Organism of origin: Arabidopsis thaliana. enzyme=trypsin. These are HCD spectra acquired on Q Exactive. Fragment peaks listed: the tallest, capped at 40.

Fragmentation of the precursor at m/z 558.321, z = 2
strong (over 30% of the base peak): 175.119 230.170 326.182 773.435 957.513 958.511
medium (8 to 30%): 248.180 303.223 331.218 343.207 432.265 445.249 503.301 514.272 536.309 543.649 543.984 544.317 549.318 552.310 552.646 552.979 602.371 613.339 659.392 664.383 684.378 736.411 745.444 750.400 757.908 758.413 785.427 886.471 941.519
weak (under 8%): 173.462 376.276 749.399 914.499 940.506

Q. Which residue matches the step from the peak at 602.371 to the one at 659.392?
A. The gap amounts to 57.021; the matching residue is glycine (G) at residue mass 57.021.

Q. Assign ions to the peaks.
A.
ion	m/z
y1 +R	175.119
y3 +PA	343.207
y5 +GN	514.272
y6 +V	613.339
y7 +A	684.378
y8 +T	785.427
b1 +(tmt)-T	331.218
b2 +T	432.265
b3 +A	503.301
b4 +V	602.371
b5 +G	659.392
b6 +N	773.435
b8 +PA	941.519
y3-NH3	326.182
a1	303.223
a6	745.444
parent-H2O^2+	549.318
intact tag	230.170

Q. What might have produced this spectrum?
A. (tmt)-TTAVGNPAR
Probability correct: 99%

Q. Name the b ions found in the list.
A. b1, b2, b3, b4, b5, b6 and b8.

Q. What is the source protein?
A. Serine acetyltransferase 3, mitochondrial (SAT3, Q39218), residues 350 to 358; the same sequence is also encoded elsewhere (other genes: 5).

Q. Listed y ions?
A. y1, y3, y5, y6, y7 and y8.

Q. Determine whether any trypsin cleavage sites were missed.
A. None.